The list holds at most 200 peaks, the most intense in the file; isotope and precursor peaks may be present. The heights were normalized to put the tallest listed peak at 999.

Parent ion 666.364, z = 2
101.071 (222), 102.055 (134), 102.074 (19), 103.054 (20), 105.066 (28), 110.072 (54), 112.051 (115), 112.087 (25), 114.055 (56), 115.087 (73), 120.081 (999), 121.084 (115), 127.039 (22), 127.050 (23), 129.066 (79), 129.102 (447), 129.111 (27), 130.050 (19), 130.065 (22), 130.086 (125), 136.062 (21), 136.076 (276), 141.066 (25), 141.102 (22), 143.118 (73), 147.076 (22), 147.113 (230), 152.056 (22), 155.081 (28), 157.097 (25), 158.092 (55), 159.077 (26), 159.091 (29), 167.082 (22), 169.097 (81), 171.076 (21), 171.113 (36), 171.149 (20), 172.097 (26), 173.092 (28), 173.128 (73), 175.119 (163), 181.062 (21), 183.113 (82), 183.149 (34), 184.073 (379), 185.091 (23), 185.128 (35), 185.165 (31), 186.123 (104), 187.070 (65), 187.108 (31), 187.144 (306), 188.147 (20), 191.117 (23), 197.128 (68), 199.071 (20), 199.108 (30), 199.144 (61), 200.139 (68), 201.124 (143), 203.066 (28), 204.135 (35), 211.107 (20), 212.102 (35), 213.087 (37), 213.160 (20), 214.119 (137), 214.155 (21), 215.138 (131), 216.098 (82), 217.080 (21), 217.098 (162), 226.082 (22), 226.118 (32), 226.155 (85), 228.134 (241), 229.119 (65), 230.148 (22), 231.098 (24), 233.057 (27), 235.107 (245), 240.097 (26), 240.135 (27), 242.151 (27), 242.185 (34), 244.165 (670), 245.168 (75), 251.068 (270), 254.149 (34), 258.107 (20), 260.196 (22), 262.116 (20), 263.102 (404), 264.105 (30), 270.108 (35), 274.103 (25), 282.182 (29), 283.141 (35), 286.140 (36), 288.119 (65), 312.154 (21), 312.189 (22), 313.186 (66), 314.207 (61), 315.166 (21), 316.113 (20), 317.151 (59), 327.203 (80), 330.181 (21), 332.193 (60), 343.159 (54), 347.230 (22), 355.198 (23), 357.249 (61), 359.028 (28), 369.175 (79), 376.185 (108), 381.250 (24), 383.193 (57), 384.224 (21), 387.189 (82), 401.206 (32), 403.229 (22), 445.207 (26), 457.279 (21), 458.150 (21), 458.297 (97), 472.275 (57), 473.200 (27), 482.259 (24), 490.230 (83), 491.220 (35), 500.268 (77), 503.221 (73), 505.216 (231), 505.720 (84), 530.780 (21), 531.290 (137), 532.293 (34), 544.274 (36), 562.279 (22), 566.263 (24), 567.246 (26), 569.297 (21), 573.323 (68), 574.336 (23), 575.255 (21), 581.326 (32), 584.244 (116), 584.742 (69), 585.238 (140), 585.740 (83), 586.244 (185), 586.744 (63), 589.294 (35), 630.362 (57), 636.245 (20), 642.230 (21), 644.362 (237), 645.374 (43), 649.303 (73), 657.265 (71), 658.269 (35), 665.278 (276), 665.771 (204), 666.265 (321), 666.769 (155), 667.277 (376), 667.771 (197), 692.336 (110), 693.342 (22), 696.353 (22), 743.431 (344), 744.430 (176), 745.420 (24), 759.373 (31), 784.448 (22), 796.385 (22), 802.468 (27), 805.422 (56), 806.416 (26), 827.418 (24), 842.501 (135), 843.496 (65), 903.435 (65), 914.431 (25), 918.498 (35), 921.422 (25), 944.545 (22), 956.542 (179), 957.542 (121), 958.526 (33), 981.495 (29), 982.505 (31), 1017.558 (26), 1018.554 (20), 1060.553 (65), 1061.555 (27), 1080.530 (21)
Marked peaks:
imm. F 120.081
y_2 244.165
y_1-18 129.102
b_2 263.102
y_7 743.431
a_2 235.107
y_6 644.362
y_1 147.113
y_9 956.542
y_7 13C 744.430
y_8 842.501
y_1-17 130.086
y_9 13C 957.542
imm. F 13C 121.084
b_3 376.185
y_4 458.297
y_2-18 226.155
b_4 490.230
int. VADT 387.189
int. INV 327.203
y_2 13C 245.168
y_5 573.323
int. NVV 313.186
int. ADT 288.119
y_3 357.249
int. DIN 343.159
int. VAD 286.140
int. ADT-18 270.108
b_5 589.294
b_2 13C 264.105
b_4-17 473.200
int. TLP 312.189
int. NVVA 384.224
Candidates, best first:
  FDINVVADTLPK 99%
Molecular formula: C61H98N14O19 | Explained intensity: 35% | Backbone bonds with an ion: 10 of 11 | Observed mass: 1330.713 Da

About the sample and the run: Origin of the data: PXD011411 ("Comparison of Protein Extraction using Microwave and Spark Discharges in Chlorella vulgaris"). This one is from Chlorella vulgaris. Experimental condition: material: whole cells; treatment: spark discharge; extract: pellet; time: directly processed. Digestion was done with trypsin. These are HCD spectra acquired on Q Exactive.